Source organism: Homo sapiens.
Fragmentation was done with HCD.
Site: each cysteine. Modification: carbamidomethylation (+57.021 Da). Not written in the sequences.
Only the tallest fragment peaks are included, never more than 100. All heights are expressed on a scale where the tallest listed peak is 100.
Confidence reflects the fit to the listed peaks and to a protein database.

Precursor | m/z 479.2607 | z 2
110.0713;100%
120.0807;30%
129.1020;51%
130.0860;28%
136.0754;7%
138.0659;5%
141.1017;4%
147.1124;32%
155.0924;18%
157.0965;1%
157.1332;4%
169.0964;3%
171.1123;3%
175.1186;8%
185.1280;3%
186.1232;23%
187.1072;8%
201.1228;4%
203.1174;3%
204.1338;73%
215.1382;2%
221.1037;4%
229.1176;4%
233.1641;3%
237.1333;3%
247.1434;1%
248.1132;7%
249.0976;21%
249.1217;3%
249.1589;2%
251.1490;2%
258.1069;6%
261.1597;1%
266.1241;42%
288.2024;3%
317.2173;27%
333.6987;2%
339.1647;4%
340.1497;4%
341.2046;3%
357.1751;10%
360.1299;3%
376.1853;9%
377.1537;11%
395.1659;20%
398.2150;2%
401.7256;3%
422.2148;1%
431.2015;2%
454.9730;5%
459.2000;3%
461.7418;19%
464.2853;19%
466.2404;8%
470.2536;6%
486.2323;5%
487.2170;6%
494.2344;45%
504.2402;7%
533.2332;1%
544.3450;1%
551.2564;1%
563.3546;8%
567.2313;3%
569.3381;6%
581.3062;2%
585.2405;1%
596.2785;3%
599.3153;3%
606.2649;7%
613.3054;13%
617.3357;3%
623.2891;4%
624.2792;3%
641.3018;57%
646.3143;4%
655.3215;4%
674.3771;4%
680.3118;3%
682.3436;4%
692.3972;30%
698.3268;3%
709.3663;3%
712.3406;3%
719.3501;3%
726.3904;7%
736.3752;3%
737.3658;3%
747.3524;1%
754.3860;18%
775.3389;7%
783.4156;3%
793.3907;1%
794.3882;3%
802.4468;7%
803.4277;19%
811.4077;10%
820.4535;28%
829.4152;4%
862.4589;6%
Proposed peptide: HQEVFLGK
Match confidence: 99%
Modified residues: none | Theoretical neutral mass: 956.5080 Da | Share of listed intensity explained: 79% | Cleavages seen: 7 of 7 | Protein's organism: Homo sapiens
Peak labels: 147.1124 is y1, 204.1338 is y2, 317.2173 is y3, 464.2853 is y4, 563.3546 is y5, 692.3972 is y6, 820.4535 is y7, 266.1241 is b2, 395.1659 is b3, 494.2344 is b4, 641.3018 is b5, 754.3860 is b6, 811.4077 is b7, 129.1020 is y1-H2O, 130.0860 is y1-NH3, 186.1232 is y2-H2O, 187.1072 is y2-NH3, 802.4468 is y7-H2O, 803.4277 is y7-NH3, 401.7256 is y7-H2O^2+, 248.1132 is b2-H2O, 249.0976 is b2-NH3, 377.1537 is b3-H2O, 623.2891 is b5-H2O, 624.2792 is b5-NH3, 736.3752 is b6-H2O, 737.3658 is b6-NH3, 793.3907 is b7-H2O, 794.3882 is b7-NH3, 466.2404 is a4, 613.3054 is a5, 726.3904 is a6, 783.4156 is a7, 470.2536 is parent-H2O^2+, 171.1123 is LG internal, 201.1228 is EV-CO internal, 229.1176 is EV internal, 233.1641 is FL-CO internal, 247.1434 is VF internal, 258.1069 is QE internal, 261.1597 is FL internal, 339.1647 is QEV-H2O internal, 357.1751 is QEV internal, 376.1853 is EVF internal, 504.2402 is QEVF internal, 110.0713 is immonium H, 120.0807 is immonium F